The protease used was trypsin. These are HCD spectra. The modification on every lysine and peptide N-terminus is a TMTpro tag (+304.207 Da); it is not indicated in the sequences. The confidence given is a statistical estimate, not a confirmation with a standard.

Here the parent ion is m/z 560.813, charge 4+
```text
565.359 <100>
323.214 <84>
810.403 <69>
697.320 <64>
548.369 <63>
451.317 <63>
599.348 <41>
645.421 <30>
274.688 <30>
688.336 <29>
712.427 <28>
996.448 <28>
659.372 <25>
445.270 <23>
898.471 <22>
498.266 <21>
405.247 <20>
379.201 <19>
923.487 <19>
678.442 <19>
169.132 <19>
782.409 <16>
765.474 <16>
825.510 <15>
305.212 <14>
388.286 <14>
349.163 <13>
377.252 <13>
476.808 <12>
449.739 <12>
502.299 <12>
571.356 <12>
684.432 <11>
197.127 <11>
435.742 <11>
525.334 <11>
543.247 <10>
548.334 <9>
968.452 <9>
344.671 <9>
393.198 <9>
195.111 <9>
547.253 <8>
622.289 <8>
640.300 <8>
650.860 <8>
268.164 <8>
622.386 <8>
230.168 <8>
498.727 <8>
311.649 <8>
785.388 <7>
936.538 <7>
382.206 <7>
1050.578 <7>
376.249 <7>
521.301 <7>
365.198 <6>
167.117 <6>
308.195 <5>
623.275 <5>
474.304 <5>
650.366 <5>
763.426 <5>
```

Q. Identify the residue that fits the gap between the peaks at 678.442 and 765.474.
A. The gap comes to 87.032. The residue that fits is serine (S), residue mass 87.032.

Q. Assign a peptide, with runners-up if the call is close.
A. AS(ph)PGLLPVANGNSLNK
Certainty: 0.99

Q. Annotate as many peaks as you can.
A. 169.132 int(PV-CO), 197.127 int(PV), 268.164 int(PGL), 305.212 tag ion, 376.249 b1, 382.206 int(PVAN), 445.270 b2-H3PO4, 451.317 y1, 543.247 b2, 548.334 y2-NH3, 565.359 y2, 599.348 b4-H3PO4, 622.289 b3-H2O, 640.300 b3, 650.366 y10-H2O^2, 650.860 y10-NH3^2, 659.372 y10^2, 678.442 y3, 697.320 b4, 712.427 b5-H3PO4, 765.474 y4, 782.409 a5, 810.403 b5, 825.510 b6-H3PO4, 923.487 b6, 936.538 y6, 1050.578 y7